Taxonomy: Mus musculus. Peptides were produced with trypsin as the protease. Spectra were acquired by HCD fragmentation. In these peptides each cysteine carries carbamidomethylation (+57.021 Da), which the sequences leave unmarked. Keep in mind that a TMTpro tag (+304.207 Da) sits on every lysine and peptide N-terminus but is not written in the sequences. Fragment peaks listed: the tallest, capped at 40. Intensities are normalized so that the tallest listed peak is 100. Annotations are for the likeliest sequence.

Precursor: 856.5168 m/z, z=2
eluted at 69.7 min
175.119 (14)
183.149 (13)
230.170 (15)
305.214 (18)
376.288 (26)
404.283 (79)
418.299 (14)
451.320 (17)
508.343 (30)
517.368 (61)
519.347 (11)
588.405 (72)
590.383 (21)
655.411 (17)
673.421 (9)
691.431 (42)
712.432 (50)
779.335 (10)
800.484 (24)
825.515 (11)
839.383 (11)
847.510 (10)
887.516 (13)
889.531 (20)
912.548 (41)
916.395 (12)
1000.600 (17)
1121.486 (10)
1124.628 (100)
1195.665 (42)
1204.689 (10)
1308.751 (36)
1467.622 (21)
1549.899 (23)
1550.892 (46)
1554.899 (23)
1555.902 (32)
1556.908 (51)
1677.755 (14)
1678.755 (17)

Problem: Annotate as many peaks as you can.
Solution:
tag ion 305.21
a1 376.29
b1 404.28
y1 451.32
y2 508.34
b2 517.37
b3 588.41
y3 655.41
y4 712.43
b5 800.48
y5 825.52
precursor-H2O²⁺ 847.51
b6 887.52
y6 912.55
b7 1000.60
y8 1124.63
y9 1195.67
b9 1204.69
y10 1308.75

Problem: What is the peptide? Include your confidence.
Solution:
1) VIAPDSIGFGK, confident

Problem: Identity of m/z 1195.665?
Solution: The signal at m/z 1195.665 corresponds to y9, namely the last 9 residues (APDSIGFGK), charge 1+.

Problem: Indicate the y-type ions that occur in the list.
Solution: y1, y2, y3, y4, y5, y6, y8, y9 and y10.